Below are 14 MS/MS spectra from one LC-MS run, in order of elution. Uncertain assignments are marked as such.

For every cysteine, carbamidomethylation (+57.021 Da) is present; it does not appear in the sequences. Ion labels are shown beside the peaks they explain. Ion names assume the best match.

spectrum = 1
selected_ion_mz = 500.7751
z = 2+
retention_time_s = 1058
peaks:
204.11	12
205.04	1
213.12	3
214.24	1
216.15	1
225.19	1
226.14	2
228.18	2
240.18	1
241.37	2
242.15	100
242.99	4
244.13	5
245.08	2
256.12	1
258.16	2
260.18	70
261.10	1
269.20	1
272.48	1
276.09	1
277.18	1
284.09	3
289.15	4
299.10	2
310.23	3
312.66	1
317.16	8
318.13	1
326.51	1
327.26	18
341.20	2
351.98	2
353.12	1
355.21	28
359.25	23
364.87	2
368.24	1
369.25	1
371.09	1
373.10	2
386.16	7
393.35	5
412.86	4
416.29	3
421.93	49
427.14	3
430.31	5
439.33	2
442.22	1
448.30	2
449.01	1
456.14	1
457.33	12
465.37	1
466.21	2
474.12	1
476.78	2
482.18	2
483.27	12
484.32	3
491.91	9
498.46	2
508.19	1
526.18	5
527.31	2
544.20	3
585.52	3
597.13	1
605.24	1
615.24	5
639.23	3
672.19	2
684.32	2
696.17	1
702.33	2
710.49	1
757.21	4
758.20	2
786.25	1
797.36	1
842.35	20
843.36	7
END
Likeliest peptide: no confident match

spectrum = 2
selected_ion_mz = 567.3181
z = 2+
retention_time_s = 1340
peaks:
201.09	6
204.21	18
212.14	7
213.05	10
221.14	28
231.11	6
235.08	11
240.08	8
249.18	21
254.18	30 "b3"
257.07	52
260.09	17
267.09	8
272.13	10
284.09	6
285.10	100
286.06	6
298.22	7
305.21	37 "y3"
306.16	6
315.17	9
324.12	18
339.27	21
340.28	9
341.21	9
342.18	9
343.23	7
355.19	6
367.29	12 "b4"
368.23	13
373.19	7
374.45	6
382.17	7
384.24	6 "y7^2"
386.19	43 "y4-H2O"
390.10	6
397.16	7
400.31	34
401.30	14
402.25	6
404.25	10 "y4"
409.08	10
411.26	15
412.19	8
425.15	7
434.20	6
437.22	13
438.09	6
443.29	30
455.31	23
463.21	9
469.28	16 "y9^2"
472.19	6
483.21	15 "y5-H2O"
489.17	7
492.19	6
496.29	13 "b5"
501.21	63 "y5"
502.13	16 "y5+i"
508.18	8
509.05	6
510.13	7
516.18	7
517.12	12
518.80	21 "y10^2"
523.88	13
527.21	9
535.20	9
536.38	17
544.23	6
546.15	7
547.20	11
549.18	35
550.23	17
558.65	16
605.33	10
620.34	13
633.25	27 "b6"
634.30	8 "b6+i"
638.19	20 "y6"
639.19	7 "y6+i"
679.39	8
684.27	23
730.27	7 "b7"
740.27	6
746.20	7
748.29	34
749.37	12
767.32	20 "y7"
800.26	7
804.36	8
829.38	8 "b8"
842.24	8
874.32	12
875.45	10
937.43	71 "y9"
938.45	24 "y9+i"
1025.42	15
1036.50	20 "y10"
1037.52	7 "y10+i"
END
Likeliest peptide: PVGLEHPVTGK
Chance of being right: 0.99
Modifications: none
Elemental formula: C51H84N14O15
Mass error: -2.1 ppm
Order taken from the database: T9-K11

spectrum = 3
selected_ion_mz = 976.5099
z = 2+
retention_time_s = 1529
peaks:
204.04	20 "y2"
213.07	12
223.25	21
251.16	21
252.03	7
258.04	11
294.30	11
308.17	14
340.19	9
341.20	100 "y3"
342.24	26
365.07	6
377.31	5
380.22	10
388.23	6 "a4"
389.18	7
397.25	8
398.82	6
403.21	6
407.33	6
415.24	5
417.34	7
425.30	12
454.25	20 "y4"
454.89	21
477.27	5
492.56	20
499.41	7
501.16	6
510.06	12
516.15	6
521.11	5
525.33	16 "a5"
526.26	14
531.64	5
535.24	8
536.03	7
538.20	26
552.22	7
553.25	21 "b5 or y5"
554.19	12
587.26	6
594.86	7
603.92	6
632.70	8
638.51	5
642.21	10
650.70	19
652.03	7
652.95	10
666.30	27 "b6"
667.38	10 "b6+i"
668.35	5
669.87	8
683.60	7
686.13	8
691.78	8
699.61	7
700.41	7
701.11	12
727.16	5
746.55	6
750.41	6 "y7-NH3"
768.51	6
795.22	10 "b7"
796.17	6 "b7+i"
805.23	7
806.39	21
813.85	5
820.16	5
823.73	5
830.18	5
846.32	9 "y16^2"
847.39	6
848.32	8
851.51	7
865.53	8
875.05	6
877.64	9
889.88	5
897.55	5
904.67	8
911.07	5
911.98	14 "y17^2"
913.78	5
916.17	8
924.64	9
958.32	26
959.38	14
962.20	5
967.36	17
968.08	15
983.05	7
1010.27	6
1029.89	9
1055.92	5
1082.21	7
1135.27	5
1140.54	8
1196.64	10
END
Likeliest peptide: KMGVHIEQSSSDVVIHGK as its M+1 isotope
Chance of being right: 0.98
Modifications: none
Elemental formula: C83H139N25O27S
Order taken from the database: G3-I6, Q8-V14, G17-K18

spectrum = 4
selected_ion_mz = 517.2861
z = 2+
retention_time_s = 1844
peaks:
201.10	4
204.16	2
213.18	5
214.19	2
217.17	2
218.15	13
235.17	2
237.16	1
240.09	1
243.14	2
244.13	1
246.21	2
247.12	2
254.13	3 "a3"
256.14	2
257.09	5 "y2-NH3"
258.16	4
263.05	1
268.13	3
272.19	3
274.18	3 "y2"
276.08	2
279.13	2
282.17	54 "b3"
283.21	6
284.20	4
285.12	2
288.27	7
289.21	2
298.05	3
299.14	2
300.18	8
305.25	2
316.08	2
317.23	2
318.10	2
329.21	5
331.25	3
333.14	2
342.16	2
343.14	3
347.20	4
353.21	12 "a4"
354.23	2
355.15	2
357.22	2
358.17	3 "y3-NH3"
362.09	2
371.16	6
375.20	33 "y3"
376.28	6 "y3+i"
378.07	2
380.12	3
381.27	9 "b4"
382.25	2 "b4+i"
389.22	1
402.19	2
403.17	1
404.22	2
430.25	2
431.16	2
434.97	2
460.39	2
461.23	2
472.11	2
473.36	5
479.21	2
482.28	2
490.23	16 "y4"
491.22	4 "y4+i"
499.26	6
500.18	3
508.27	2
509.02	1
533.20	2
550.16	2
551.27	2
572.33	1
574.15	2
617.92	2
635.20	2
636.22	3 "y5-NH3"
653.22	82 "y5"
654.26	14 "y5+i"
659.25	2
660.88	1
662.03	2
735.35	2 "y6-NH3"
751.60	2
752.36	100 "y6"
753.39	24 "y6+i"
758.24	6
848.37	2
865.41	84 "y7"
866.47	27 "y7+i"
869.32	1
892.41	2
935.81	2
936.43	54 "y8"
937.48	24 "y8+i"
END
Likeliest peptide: PAIVYDTVR
Chance of being right: 0.99
Modifications: none
Elemental formula: C47H76N12O14
Mass error: -2.7 ppm
Order taken from the database: V8-R9

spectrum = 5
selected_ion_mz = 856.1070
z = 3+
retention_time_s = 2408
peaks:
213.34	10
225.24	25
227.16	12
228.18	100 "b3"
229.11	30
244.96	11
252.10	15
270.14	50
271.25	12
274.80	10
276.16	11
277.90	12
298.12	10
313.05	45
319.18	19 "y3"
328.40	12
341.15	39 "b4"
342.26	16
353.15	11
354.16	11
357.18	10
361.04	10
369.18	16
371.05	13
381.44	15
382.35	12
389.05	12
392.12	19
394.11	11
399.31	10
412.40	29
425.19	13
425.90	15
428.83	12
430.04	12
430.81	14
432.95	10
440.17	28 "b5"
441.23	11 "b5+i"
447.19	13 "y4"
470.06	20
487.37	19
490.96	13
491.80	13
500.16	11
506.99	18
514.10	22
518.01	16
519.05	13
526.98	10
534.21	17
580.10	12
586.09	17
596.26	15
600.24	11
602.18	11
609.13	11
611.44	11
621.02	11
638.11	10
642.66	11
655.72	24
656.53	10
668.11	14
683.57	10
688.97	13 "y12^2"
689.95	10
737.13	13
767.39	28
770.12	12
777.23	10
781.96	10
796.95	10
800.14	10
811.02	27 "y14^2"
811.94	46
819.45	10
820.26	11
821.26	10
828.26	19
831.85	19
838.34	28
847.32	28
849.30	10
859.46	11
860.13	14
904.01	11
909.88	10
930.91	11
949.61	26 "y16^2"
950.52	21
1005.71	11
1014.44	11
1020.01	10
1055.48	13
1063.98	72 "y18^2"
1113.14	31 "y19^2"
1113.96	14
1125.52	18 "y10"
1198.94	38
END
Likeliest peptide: AVGLVVEYNPFHNGHLYHAQTAK as its M+1 isotope
Chance of being right: 0.70
Other candidates: AVGLVVEYNPFHN[Deamidated]GHLYHAQTAK, probability 0.20; AVGLVVEYN[Deamidated]PFHNGHLYHAQTAK, probability 0.05
The extra dalton could be deamidation or an isotope peak.

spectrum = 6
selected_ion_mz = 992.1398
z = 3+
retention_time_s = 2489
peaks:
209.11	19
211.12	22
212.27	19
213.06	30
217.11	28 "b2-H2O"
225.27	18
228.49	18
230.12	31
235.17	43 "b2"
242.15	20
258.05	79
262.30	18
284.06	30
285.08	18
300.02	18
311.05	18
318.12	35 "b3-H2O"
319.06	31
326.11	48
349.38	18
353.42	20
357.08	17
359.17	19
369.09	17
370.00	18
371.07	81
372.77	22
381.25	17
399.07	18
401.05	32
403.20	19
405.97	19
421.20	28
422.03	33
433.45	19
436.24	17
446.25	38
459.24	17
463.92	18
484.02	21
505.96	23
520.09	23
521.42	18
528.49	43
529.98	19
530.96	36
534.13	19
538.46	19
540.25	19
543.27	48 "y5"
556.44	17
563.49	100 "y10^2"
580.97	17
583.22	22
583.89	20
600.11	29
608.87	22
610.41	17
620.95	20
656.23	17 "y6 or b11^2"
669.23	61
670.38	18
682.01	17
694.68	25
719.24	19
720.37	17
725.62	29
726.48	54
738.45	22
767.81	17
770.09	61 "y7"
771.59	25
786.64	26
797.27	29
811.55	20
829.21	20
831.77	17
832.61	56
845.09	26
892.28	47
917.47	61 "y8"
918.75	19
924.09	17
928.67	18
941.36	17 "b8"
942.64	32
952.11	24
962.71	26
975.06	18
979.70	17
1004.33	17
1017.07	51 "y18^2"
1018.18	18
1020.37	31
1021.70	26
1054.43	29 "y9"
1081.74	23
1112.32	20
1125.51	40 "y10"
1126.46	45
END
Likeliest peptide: FSTQEYGKPCIPDLPDAHFNISHSGR as its M+1 isotope
Chance of being right: 0.99
Modifications: only the fixed ones
Elemental formula: C131H193N37O41S
Order taken from the database: F1-S2, T3-K8, P9-D16, N20-I21, S22-R26

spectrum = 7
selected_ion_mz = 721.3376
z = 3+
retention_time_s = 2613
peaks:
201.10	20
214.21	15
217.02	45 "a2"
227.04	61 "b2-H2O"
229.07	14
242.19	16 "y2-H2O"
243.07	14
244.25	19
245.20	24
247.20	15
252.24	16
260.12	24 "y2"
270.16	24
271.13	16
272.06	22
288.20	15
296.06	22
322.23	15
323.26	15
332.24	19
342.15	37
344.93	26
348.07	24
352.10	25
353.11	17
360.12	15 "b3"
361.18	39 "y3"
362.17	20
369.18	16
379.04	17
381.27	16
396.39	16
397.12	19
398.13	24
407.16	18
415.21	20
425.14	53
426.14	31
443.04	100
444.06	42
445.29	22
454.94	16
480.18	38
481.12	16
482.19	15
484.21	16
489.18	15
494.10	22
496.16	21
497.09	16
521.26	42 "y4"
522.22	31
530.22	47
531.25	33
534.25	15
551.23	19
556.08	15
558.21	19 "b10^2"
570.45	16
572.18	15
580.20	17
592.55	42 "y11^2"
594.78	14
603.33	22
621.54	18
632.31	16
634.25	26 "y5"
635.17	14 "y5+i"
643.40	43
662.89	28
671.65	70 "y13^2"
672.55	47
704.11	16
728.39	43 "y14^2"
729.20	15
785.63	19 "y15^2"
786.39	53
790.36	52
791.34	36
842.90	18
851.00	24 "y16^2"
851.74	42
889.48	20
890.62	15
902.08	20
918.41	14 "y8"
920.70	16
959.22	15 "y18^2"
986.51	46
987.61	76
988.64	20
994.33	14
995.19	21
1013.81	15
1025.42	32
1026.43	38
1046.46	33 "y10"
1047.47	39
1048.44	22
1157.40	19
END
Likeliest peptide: EDDTMDITGHGAGNLICTLK as its M+1 isotope
Chance of being right: 0.90
Other candidates: EDDTMDITGHGAGN[Deamidated]LICTLK, probability 0.05
The extra dalton could be deamidation or an isotope peak.
Modifications: only the fixed ones
Elemental formula: C88H145N25O34S2
Order taken from the database: E1-D2, T8-G9, G11-A12, G13-L15, L19-K20

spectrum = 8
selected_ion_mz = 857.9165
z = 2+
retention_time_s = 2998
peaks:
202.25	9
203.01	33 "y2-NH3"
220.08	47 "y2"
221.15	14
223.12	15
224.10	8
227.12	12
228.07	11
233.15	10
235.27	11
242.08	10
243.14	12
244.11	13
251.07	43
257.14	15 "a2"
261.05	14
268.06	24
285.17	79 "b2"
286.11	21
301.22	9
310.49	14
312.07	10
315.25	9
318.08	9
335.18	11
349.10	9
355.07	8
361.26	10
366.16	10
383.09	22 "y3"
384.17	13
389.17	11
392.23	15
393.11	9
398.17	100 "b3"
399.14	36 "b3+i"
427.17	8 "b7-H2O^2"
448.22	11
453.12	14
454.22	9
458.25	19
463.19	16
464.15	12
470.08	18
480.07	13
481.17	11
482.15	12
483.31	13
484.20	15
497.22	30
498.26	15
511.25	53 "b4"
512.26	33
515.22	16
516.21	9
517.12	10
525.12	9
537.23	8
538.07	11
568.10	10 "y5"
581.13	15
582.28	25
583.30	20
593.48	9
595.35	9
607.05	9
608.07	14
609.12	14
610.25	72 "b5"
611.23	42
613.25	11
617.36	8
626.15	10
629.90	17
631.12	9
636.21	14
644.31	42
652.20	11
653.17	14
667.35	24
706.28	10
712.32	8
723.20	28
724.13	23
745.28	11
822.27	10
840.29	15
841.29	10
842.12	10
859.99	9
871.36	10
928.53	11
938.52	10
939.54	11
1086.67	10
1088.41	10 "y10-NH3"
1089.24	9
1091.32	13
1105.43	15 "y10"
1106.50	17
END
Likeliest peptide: FHLLVPYGYGNAYSN
Chance of being right: 0.99
Modifications: none
Elemental formula: C82H111N19O22
Mass error: +1.9 ppm
Order taken from the database: F1-H2, P6-G10, N11-A12, S14-N15

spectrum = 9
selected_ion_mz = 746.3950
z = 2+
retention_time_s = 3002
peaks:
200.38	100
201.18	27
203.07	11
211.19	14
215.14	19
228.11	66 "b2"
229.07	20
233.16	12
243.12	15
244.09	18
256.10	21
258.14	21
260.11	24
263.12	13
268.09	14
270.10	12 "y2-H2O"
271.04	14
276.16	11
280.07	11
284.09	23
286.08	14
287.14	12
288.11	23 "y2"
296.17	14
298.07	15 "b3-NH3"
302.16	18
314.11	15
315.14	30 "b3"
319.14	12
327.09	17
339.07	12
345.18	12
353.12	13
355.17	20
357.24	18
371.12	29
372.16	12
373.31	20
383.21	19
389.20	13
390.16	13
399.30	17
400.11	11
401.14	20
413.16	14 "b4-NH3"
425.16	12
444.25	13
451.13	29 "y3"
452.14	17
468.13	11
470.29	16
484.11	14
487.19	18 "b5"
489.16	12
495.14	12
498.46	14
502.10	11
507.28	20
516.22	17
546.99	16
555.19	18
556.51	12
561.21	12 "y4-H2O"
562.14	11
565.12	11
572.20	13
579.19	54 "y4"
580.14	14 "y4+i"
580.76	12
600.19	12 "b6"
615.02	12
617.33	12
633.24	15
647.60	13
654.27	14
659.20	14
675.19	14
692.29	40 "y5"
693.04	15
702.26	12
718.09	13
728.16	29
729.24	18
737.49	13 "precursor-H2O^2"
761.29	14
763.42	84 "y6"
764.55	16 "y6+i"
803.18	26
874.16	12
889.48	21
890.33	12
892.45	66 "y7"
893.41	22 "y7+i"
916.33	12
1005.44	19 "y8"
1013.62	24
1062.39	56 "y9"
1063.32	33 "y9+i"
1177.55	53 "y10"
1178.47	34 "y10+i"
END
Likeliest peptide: NISN[Deamidated]GLEAIQYLR
Chance of being right: 0.98
Modifications: deamidation on N4
Elemental formula: C65H106N18O22
Mass error: +1.7 ppm
Order taken from the database: N1-I2, L12-R13

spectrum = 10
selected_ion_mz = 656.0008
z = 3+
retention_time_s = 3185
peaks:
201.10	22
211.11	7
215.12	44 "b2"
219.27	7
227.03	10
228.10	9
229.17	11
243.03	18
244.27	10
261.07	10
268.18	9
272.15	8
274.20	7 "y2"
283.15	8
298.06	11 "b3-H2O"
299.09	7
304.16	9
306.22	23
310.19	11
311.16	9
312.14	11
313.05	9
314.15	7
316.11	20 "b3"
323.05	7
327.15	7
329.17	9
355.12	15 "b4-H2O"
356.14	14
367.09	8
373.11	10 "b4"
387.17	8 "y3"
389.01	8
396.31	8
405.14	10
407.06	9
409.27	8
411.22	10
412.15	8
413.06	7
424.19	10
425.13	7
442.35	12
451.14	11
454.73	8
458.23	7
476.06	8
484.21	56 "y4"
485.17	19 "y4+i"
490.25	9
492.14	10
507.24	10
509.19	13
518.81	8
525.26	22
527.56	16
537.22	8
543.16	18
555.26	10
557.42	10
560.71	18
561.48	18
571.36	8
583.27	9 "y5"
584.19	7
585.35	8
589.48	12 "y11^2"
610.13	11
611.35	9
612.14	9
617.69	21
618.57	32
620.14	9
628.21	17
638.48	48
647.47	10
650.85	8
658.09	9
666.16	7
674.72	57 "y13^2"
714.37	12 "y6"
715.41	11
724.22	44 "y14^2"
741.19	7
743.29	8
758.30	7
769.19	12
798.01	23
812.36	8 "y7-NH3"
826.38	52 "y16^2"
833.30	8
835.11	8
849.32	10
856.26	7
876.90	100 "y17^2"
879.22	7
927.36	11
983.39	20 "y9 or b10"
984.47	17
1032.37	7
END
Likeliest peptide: DVTGFVLGGHGD[Dehydrated]DMVPLVR
Chance of being right: 0.55
Other candidates: DVTGFVLGGHGDD[Dehydrated]MVPLVR, probability 0.30
The doubt is over which residue is modified.

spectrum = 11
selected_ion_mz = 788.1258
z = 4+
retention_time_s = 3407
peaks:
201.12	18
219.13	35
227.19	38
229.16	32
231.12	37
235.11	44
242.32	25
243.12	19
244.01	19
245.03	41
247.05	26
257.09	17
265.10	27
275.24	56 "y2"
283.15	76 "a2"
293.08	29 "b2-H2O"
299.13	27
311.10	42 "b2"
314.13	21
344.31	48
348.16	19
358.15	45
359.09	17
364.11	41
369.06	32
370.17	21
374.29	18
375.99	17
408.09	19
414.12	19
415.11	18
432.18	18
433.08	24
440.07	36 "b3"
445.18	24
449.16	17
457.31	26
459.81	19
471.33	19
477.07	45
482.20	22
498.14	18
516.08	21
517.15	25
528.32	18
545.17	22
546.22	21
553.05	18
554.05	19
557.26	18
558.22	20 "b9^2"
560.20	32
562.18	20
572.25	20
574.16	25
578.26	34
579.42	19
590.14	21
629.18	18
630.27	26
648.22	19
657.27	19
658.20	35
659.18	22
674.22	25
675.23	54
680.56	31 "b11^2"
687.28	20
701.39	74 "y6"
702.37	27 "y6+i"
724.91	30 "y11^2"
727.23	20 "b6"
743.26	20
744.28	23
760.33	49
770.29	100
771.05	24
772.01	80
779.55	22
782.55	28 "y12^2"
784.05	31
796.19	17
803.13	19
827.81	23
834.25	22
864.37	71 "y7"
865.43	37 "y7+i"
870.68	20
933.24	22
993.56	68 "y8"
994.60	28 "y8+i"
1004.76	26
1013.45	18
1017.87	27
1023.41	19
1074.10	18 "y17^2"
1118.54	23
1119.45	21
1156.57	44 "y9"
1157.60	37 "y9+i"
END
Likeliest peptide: M[Oxidation]YETEGFKLEDILDEYYEYGQQIKK as its M+1 isotope
Chance of being right: 0.99
Modifications: oxidation on M1
Elemental formula: C143H210N30O48S
Order taken from the database: M1-Y2, T4-G6, F7-K8, E10-D11, E15-Y16, G20-I23

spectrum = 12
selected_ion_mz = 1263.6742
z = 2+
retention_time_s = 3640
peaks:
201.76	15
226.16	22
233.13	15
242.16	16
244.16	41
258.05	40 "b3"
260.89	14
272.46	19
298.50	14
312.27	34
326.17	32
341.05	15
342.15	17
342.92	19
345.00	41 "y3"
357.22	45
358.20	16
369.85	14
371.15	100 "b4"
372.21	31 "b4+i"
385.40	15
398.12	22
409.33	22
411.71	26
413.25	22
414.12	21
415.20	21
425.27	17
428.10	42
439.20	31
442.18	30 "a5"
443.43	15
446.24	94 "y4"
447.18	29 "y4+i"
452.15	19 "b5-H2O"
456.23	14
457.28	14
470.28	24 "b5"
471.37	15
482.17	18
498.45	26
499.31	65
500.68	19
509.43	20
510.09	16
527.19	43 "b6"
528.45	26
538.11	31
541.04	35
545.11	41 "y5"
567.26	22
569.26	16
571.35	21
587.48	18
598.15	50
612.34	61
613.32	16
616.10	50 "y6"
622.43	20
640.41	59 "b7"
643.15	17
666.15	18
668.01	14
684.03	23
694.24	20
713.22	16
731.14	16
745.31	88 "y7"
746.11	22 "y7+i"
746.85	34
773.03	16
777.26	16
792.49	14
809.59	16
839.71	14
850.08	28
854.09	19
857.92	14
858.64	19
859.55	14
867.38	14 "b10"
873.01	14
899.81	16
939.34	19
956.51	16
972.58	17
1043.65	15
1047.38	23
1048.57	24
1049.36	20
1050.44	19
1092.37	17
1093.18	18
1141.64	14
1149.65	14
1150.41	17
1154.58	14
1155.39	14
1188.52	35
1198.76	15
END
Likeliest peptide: AGEIVGIAGVDGNGQSELIEAVTGLR as its M+1 isotope
Chance of being right: 0.85
Other candidates: AGEIVGIAGVDGN[Deamidated]GQSELIEAVTGLR, probability 0.15
The extra dalton could be deamidation or an isotope peak.
Modifications: none
Elemental formula: C107H181N31O39
Order taken from the database: A1-E3, A8-V10, D11-I19, G24-R26

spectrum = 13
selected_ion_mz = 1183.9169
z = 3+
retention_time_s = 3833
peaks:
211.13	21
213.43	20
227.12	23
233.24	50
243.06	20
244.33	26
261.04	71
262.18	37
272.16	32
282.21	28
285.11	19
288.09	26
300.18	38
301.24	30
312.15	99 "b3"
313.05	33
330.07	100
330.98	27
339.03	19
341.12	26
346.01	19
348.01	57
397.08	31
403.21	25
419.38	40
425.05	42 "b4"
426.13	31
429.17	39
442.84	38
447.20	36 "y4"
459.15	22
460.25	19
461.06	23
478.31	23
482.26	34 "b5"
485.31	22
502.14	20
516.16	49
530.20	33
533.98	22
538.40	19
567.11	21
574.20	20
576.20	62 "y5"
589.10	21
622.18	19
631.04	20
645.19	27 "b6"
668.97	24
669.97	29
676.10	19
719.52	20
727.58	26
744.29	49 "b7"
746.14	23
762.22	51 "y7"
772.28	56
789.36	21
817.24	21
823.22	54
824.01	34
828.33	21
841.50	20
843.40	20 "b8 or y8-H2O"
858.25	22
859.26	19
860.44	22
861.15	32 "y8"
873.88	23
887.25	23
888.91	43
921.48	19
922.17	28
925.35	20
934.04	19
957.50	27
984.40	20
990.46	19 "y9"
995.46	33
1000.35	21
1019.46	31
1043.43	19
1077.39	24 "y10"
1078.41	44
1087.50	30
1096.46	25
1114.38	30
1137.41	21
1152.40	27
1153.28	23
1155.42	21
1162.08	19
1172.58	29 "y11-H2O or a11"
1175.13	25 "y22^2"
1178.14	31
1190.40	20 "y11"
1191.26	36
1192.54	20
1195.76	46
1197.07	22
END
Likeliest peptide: DPVLGYVVEVEHADGLSTVYQSLSEVSVEQGDK as its M+1 isotope
Chance of being right: 0.98
Modifications: none
Elemental formula: C155H242N38O57
Order taken from the database: D1-V3, V8-E11, H12-S22, S27-V28, Q30-K33

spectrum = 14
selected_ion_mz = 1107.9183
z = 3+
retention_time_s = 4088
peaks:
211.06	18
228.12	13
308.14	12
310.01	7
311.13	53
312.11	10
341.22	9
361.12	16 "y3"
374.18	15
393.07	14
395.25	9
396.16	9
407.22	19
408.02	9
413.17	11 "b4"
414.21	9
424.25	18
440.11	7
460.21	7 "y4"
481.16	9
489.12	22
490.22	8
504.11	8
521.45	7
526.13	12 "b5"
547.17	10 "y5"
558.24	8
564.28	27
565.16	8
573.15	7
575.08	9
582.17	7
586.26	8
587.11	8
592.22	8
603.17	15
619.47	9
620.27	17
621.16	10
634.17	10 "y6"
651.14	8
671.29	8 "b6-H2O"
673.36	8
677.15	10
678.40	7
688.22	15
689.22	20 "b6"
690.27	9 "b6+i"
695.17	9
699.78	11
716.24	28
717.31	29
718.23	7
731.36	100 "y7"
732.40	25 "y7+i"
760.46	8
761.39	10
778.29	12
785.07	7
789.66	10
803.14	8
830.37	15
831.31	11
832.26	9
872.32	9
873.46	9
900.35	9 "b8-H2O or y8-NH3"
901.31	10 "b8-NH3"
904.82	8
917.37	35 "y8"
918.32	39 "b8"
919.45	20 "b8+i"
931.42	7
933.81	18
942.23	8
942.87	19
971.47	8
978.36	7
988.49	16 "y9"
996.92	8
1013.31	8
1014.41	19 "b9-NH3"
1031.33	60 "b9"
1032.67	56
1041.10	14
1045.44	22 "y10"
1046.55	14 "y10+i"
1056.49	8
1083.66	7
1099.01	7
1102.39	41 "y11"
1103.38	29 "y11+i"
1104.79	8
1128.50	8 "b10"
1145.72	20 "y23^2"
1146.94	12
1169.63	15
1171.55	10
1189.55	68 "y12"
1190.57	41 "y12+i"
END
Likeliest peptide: ISDPLYDNIPIPVPVNIGTISGGAWPSSVADR as its M+1 isotope
Chance of being right: 0.50
Other candidates: ISDPLYDNIPIPVPVN[Deamidated]IGTISGGAWPSSVADR, probability 0.45
The extra dalton could be deamidation or an isotope peak.

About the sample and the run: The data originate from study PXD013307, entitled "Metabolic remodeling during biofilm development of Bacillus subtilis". The sample originates from Bacillus subtilis subsp. subtilis NCIB 3610 = ATCC 6051 = DSM 10. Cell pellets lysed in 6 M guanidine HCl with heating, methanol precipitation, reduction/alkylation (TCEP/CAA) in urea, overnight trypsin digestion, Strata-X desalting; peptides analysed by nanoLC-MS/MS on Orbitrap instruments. Proteolysis: trypsin. These are HCD spectra. Low-resolution MS/MS; allow 0.5 m/z on fragment masses.